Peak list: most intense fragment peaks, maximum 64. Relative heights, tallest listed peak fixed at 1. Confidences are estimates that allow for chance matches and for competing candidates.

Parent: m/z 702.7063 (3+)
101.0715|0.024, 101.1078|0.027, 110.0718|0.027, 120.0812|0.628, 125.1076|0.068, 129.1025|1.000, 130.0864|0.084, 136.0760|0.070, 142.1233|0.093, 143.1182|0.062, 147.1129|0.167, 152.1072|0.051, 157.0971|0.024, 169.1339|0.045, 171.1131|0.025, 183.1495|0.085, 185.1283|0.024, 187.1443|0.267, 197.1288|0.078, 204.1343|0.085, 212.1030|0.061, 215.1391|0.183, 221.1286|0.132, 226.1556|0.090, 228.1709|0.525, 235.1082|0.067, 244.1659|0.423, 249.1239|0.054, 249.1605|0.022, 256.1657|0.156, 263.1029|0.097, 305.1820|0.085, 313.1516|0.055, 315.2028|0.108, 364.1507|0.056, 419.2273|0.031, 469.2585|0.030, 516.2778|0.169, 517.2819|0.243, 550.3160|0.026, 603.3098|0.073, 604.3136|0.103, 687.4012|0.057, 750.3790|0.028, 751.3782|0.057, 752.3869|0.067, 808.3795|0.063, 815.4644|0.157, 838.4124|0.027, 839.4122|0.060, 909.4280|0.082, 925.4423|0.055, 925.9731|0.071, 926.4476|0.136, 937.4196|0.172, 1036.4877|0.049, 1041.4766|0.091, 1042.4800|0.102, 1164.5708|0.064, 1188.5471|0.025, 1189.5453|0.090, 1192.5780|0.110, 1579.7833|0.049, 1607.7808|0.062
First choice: (cam)-VVYLRC(cam)TGGEVGATSALAPK (confidence 0.85); or anything else (confidence 0.15)
Mods: carbamidomethylation on the N-terminus and carbamidomethylation on C6
Elemental formula: C91H152N26O29S
Precursor error: +1.5 ppm
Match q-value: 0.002
Protein match: Large ribosomal subunit protein uL11 (Rpl12, P35979)
Organism: Mus musculus
Neutral mass: 2105.097 Da
Peaks accounted for: {"101.1078": "K immonium", "129.1025": "a_1", "130.0864": "y_1-NH3", "136.0760": "Y immonium", "147.1129": "y_1", "157.0971": "b_1", "185.1283": "int. AL", "226.1556": "y_2-H2O", "228.1709": "a_2", "244.1659": "y_2", "256.1657": "b_2", "315.2028": "y_3", "419.2273": "b_3", "687.4012": "y_7", "815.4644": "y_9", "925.9731": "y_18^2", "1192.5780": "b_10", "1579.7833": "a_15", "1607.7808": "b_15"}

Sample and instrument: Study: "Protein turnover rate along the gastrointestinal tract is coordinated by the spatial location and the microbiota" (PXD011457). The sample is from Mus musculus. Experimental condition: fraction: SAX fraction pH 11. Proteins were digested with trypsin. Dissociation method: HCD.